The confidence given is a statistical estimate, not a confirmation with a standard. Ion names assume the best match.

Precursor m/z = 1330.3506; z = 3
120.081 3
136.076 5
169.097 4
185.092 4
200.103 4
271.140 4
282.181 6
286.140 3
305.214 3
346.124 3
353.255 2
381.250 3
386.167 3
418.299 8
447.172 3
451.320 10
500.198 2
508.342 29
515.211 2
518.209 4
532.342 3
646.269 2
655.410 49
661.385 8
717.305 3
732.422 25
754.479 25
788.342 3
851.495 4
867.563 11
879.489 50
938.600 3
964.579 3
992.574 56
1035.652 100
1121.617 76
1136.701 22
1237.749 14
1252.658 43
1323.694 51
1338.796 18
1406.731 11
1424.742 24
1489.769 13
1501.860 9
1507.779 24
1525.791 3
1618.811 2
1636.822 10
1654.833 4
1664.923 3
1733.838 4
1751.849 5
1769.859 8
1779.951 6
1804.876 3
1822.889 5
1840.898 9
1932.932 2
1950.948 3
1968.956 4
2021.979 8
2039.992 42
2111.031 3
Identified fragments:
451.320: y1 +K[TMTpro]
508.342: y2 +G
655.410: y3 +F
754.479: y4 +V
867.563: y5 +L
938.600: y6 +A
1035.652: y7 +P
1136.701: y8 +T
1237.749: y9 +T
1338.796: y10 +T
1501.860: y11 +Y
1664.923: y12 +Y
1779.951: y13 +D
418.299: b1 +[TMTpro]-I
532.342: b2 +N
661.385: b3 +E
732.422: b4 +A
879.489: b5 +F
992.574: b6 +I
1121.617: b7 +E
1252.658: b8 +M
1323.694: b9 +A
1424.742: b10 +T
1525.791: b11 +T
1654.833: b12 +E
1769.859: b13 +D
1840.898: b14 +A
1968.956: b15 +Q
2039.992: b16 +A
2111.031: b17 +A
1406.731: b10-H2O
1507.779: b11-H2O
1636.822: b12-H2O
1751.849: b13-H2O
1822.889: b14-H2O
1950.948: b15-H2O
2021.979: b16-H2O
851.495: a5
964.579: a6
169.097: int(PA)
200.103: int(AQ)
271.140: int(AQA)
282.181: int(PAL)
286.140: int(AVD)
346.124: int(TED)
381.250: int(PALV)
386.167: int(DAQA)
447.172: int(TTED)
120.081: imm F
136.076: imm Y
305.214: cleaved tag
Best candidate: [TMTpro]-INEAFIEMATTEDAQAAVDYYTTTPALVFGK[TMTpro] (prob. 99%)
Formula: C168[13C]14H280N36[15N]4O57S
Calculated monoisotopic mass: 3988.0313 Da
Precursor error: -0.3 ppm
Cleavages seen: 30 of 30
Organism: Rattus norvegicus
Neutral mass: 3988.030 Da
Residues whose order the peaks leave open: none

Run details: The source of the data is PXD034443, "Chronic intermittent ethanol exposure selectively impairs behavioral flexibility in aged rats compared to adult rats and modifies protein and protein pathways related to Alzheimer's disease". The material is from Rattus norvegicus. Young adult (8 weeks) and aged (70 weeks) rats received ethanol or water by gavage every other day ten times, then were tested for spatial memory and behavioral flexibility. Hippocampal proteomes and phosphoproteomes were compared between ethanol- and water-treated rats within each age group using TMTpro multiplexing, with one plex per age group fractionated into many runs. The digesting enzyme was trypsin. Note that the instrument was Q Exactive HF.